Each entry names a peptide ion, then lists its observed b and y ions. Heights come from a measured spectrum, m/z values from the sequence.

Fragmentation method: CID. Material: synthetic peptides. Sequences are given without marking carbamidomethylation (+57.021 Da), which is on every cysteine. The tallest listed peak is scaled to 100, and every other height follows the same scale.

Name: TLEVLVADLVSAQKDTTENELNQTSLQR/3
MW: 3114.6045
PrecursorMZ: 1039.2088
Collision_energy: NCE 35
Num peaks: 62
303.178 8 y2
344.182 3 b3
416.262 15 y3
423.725 1 y7 2+
443.250 6 b4
480.267 1 y8 2+
503.294 54 y4
544.788 1 y9 2+
556.334 10 b5
601.810 3 y10 2+
604.341 59 y5
655.403 9 b6
666.331 1 y11 2+
716.855 4 y12 2+
726.440 5 b7
732.400 37 y6
734.424 4 b14 2+
767.379 4 y13 2+
791.938 3 b15 2+
824.892 4 y14 2+
841.467 9 b8
842.462 15 b16 2+
846.443 93 y7
888.940 11 y15 2+
892.986 4 b17 2+
952.969 14 y16 2+
954.551 20 b9
957.507 9 b18 2+
959.527 57 y8
988.488 34 y17 2+
1014.528 20 b19 2+
1053.619 20 b10
1079.050 100 b20 2+
1081.538 29 y19 2+
1088.569 17 y9
1135.592 41 b21 2+
1138.080 17 y20 2+
1140.651 16 b11
1192.613 18 b22 2+
1195.593 37 y21 2+
1202.612 28 y10
1211.688 5 b12
1231.112 56 y22 2+
1256.642 86 b23 2+
1280.646 54 y23 2+
1307.166 88 b24 2+
1331.655 12 y11
1337.188 33 y24 2+
1339.747 7 b13
1350.682 13 b25 2+
1386.722 13 y25 2+
1407.224 23 b26 2+
1432.703 5 y12
1451.244 13 y26 2+
1467.842 4 b14
1471.254 33 b27 2+
1533.750 1 y13
1582.869 5 b15
1648.777 3 y14
1683.916 9 b16
1784.964 5 b17
1914.007 7 b18

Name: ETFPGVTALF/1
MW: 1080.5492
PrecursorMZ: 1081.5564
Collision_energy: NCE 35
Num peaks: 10
451.255 1 y4
532.240 2 b5
550.324 3 y5
607.345 1 y6
631.309 13 b6
704.398 100 y7
732.356 8 b7
803.393 25 b8
851.466 29 y8
916.477 86 b9

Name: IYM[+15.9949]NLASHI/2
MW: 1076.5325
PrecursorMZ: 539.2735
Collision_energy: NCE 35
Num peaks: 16
269.161 11 y2
270.661 1 y5 2+
277.155 24 b2
356.193 27 y3
401.200 16 y7 2+
424.190 20 b3
427.230 66 y4
473.726 37 b8 2+
482.731 66 y8 2+
651.317 26 b5
654.357 53 y6
722.354 11 b6
801.392 100 y7
809.386 2 b7
946.445 3 b8
964.456 15 y8

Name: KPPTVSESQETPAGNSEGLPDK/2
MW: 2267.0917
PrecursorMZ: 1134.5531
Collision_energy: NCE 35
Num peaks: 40
359.193 18 y3
472.277 3 y4
523.324 3 b5
529.298 15 y5
593.291 3 y12 2+
658.341 6 y6
721.842 2 y14 2+
739.398 12 b7
745.373 6 y7
762.370 2 b15 2+
826.430 5 b8
859.416 5 y8
870.408 2 b17 2+
916.437 16 y9
922.929 1 y18 2+
954.489 8 b9
955.461 20 b19 2+
987.474 4 y10
1021.979 31 y20 2+
1061.500 31 b21 2+
1070.506 100 y21 2+
1083.532 18 b10
1084.527 72 y11
1184.579 54 b11
1185.575 38 y12
1281.632 1 b12
1314.617 13 y13
1352.669 13 b13
1409.691 2 b14
1442.676 4 y14
1523.734 8 b15
1529.708 16 y15
1610.766 3 b16
1658.750 3 y16
1739.808 15 b17
1745.782 10 y17
1796.830 3 b18
1844.851 4 y18
1909.914 41 b19
1945.899 8 y19

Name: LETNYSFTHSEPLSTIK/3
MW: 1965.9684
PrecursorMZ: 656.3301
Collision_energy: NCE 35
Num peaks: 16
243.134 6 b2
344.182 1 b3
506.277 2 y9 2+
556.801 2 y10 2+
621.288 2 b5
630.335 6 y11 2+
658.413 1 y6
673.851 14 y12 2+
755.383 10 y13 2+
812.404 11 y14 2+
854.397 7 b15 2+
855.388 2 b7
862.928 100 y15 2+
874.488 2 y8
910.939 1 b16 2+
927.449 9 y16 2+

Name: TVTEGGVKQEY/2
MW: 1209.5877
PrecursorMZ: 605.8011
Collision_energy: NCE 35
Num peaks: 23
182.081 12 y1
201.123 15 b2
302.171 7 b3
311.124 7 y2
386.714 3 b8 2+
431.214 8 b4
439.182 9 y3
450.743 6 b9 2+
488.235 5 b5
505.743 36 y9 2+
515.264 100 b10 2+
545.257 4 b6
555.277 2 y10 2+
567.277 48 y4
644.325 22 b7
666.346 6 y5
723.367 11 y6
772.420 19 b8
780.389 33 y7
900.479 43 b9
909.431 12 y8
1010.479 67 y9
1029.521 63 b10

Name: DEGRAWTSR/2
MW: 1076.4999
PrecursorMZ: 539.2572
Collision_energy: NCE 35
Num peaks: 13
175.119 2 y1
245.077 1 b2
363.199 2 y3
408.685 2 b7 2+
417.222 50 y7 2+
458.199 2 b4
481.744 100 y8 2+
529.237 1 b5
549.278 3 y4
620.315 6 y5
715.316 2 b6
816.363 5 b7
903.396 3 b8

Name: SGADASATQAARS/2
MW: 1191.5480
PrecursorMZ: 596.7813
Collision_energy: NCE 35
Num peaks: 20
216.098 2 b3
262.151 18 y2
331.125 6 b4
333.188 14 y3
402.162 11 b5
404.225 20 y4
489.194 7 b6
524.755 7 y11 2+
532.284 10 y5
544.260 100 b12 2+
560.231 17 b7
633.331 23 y6
661.279 2 b8
704.369 15 y7
789.337 8 b9
791.401 27 y8
860.374 4 b10
862.438 9 y9
931.412 17 b11
977.465 4 y10

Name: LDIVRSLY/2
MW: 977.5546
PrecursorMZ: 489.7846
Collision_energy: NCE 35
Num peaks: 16
182.081 48 y1
229.118 29 b2
295.165 3 y2
342.202 22 b3
375.729 40 y6 2+
382.197 5 y3
399.248 33 b7 2+
433.243 3 y7 2+
441.271 12 b4
538.298 37 y4
597.372 10 b5
637.367 52 y5
684.404 8 b6
750.451 71 y6
797.488 100 b7
865.478 10 y7

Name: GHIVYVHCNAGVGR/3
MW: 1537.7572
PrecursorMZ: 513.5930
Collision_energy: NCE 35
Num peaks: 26
195.088 21 b2
232.140 1 y2
308.172 16 b3
331.209 1 y3
367.174 2 y7 2+
388.230 5 y4
403.719 7 b7 2+
407.240 3 b4
435.704 14 y8 2+
459.267 4 y5
483.734 4 b8 2+
485.238 7 y9 2+
540.756 1 b9 2+
566.769 11 y10 2+
570.303 2 b5
573.310 6 y6
576.274 4 b10 2+
604.785 1 b11 2+
616.304 41 y11 2+
669.372 7 b6
672.846 100 y12 2+
682.830 1 b13 2+
733.341 12 y7
806.431 1 b7
870.400 5 y8
969.468 1 y9

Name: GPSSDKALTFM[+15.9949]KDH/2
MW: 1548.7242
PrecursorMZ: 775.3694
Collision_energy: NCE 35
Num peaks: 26
271.104 13 y2
399.199 8 y3
444.173 25 b5
546.234 12 y4
553.787 15 y9 2+
572.267 19 b6
611.300 6 y10 2+
640.321 4 b12 2+
643.305 21 b7
654.816 19 y11 2+
693.302 23 y5
697.835 100 b13 2+
746.859 10 y13 2+
756.389 48 b8
794.350 42 y6
857.436 27 b9
907.434 31 y7
978.471 37 y8
1004.505 23 b10
1106.566 37 y9
1151.540 15 b11
1221.593 4 y10
1279.635 23 b12
1308.625 4 y11
1394.662 50 b13
1395.657 25 y12

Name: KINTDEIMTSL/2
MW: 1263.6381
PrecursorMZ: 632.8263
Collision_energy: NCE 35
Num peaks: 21
219.134 26 y2
242.186 10 b2
320.182 29 y3
356.229 6 b3
451.222 32 y4
457.277 5 b4
473.239 6 b8 2+
523.763 23 b9 2+
564.306 15 y5
567.279 100 b10 2+
572.304 8 b5
693.349 5 y6
701.346 18 b6
808.376 5 y7
814.430 63 b7
909.423 5 y8
945.471 85 b8
1023.466 5 y9
1046.519 82 b9
1133.551 13 b10
1136.550 11 y10

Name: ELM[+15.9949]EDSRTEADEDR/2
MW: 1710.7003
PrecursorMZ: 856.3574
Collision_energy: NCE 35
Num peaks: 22
290.146 26 y2
419.188 67 y3
496.226 4 y8 2+
534.215 4 y4
539.742 100 y9 2+
589.753 7 b10 2+
597.255 19 y10 2+
605.253 37 y5
647.267 7 b11 2+
711.788 7 b12 2+
721.271 15 b6
734.295 7 y6
735.294 7 y12 2+
769.302 19 b13 2+
791.836 44 y13 2+
835.343 52 y7
1078.476 26 y9
1107.462 11 b9
1293.526 59 b11
1422.569 22 b12
1469.581 7 y12
1537.596 26 b13